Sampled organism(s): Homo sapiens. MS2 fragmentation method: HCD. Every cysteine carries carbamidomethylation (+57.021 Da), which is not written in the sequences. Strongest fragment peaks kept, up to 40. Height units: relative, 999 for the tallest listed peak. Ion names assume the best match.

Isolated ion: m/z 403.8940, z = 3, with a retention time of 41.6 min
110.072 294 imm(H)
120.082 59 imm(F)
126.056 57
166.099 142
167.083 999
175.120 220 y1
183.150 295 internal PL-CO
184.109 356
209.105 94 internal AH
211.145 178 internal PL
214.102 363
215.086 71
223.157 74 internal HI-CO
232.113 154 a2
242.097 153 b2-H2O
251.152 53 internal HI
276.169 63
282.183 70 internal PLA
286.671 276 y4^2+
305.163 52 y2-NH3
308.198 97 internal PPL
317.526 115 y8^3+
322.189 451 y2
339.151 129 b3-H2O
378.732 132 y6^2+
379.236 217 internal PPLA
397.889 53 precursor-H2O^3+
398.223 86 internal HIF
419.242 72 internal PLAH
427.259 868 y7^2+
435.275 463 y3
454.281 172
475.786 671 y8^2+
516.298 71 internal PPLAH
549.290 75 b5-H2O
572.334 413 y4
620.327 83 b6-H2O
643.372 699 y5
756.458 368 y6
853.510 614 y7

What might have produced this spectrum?
- QMPPLAHIFR	99%